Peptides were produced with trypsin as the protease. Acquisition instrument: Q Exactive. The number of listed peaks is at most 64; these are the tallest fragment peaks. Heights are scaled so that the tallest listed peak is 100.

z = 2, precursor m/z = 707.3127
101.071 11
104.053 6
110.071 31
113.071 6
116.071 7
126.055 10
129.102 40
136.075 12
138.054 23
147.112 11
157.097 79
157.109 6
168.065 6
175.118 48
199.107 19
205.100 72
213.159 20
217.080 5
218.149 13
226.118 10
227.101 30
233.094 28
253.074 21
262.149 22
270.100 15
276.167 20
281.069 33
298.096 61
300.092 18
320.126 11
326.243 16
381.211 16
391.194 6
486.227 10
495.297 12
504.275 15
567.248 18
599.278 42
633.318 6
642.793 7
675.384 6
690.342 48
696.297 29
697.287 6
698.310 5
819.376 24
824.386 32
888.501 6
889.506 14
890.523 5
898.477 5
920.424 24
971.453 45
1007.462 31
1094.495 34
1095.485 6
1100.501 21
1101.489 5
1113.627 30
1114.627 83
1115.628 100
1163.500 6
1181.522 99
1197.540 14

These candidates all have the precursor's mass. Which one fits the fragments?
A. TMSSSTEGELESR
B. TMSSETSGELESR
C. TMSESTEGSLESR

Answer: A
Matching the b and y ions to the spectrum gives 13 for A, 11 for B and 8 for C.

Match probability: 0.99
Peak identities: {"104.05": "imm(M)", "157.11": "y1-18", "175.12": "y1", "205.10": "a2", "233.09": "b2", "262.15": "y2", "320.13": "b3", "391.19": "y3", "504.28": "y4", "633.32": "y5", "690.34": "y6", "698.31": "precursor-18^2", "819.38": "y7", "920.42": "y8", "1007.46": "y9", "1094.50": "y10", "1163.50": "y11-18", "1181.52": "y11"}